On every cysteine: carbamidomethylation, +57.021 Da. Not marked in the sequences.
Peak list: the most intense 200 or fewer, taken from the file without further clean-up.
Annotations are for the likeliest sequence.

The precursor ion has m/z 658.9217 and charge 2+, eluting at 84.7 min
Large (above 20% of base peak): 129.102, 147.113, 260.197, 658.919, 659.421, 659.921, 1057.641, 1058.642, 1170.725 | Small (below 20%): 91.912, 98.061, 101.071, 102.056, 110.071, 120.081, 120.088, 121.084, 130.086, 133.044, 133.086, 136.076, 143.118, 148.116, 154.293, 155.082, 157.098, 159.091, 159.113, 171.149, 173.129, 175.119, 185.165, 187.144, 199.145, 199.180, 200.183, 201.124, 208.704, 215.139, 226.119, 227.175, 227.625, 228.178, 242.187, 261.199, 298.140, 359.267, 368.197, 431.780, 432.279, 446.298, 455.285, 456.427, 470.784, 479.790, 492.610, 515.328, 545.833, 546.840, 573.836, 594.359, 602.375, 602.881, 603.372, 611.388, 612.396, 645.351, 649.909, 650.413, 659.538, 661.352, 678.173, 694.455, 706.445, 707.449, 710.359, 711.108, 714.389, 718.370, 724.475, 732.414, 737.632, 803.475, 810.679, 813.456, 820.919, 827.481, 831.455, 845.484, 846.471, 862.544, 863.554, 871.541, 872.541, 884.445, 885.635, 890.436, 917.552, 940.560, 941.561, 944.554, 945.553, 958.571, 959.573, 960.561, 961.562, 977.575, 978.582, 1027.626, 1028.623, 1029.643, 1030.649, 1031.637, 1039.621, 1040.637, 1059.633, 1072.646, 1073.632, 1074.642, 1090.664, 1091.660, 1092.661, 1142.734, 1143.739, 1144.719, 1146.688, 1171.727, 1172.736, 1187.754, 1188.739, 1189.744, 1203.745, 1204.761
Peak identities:
y1 +K	147.113
y2 +L	260.197
y3 +V	359.267
y4 +S	446.298
y6 +LF	706.445
y7 +R	862.544
y7++	431.780
y8 +D	977.575
y9 +L	1090.664
y9++	545.833
y10 +L	1203.745
y10++	602.375
b2 +IL	227.175
b4 +LD	455.285
b5 +R	611.388
b6 +L	724.475
b7 +F	871.541
b8 +S	958.571
b8++	479.790
b9 +V	1057.641
b10 +L	1170.725
y1-H2O	129.102
y1-NH3	130.086
y2-H2O	242.187
y9-H2O	1072.646
y9-NH3	1073.632
b5-NH3	594.359
b6-NH3	707.449
b8-H2O	940.560
b8-H2O++	470.784
b9-H2O	1039.621
a2	199.180
a9	1029.643
a10	1142.734
precursor-H2O++	649.909
precursor++	658.919
immonium F	120.081
immonium F iso1	121.084
y1 iso1	148.116
a2 iso1	200.183
b2 iso1	228.178
y2 iso1	261.199
y10++ iso1	602.881
b5 iso1	612.396
precursor-H2O++ iso1	650.413
precursor++ iso1	659.421
precursor++ iso2	659.921
y7 iso1	863.554
b7 iso1	872.541
b8-H2O iso1	941.561
b8 iso1	959.573
y8 iso1	978.582
a9 iso1	1030.649
b9 iso1	1058.642
y9-NH3 iso1	1074.642
y9 iso1	1091.660
y9 iso2	1092.661
a10 iso1	1143.739
b10 iso1	1171.727
b10 iso2	1172.736
First choice: ILLDRLFSVLK - almost certain, 99%
Mods: none; Calculated mass: 1315.8228 Da; Mass error: +4.6 ppm; Explained intensity: 86%; Bond coverage: 10 of 10; Measured neutral mass: 1315.829 Da

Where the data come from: Derived from Homo sapiens. Sample details: strain: U2OS; treatment: hydroxyurea; time: 2 h; extract: His10-SUMO-2 conjugate purification (denaturing). Proteolysis was carried out with trypsin. Fragmentation mode: HCD.